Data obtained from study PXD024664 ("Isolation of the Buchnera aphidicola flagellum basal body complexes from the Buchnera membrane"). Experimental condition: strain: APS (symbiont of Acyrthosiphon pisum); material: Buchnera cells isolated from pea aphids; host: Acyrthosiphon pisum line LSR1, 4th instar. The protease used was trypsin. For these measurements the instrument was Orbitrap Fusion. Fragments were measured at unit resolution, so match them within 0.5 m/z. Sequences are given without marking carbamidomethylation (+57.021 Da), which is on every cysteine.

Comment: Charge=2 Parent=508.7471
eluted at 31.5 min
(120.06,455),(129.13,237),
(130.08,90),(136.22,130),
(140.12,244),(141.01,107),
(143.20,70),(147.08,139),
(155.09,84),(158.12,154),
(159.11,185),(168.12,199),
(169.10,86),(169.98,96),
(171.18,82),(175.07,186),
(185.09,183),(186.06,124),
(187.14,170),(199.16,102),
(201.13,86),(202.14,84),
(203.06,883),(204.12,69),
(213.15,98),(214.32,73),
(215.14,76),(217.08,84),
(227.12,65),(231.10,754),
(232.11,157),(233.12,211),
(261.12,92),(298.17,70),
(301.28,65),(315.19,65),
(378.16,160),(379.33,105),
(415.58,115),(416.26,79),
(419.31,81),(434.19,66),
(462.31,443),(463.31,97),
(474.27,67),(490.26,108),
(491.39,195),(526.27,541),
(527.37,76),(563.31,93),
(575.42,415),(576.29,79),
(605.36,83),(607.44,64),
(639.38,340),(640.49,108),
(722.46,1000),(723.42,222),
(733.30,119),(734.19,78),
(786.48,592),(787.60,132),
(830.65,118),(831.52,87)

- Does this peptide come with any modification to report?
  Yes, report oxidation on M6.

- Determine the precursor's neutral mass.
  It is 1015.480 Da, since (m/z − 1.00728) × 2 gives that value.

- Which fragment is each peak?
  {"175.07": "y1 +R", "232.11": "y2 +G", "526.27": "y4 +FM[+15.9949]", "639.38": "y5 +L", "786.48": "y6 +F", "231.10": "b2 +TE", "378.16": "b3 +F", "491.39": "b4 +L", "158.12": "y1-NH3", "215.14": "y2-NH3", "213.15": "b2-H2O", "474.27": "b4-NH3", "203.06": "a2", "120.06": "F immonium", "527.37": "y4 isotope", "640.49": "y5 isotope", "787.60": "y6 isotope"}

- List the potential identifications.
  TEFLFM[+15.9949]GR
How sure: 99%

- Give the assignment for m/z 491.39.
  Ion b4 is the peak at m/z 491.39: the first 4 residues (TEFL), charge 1+.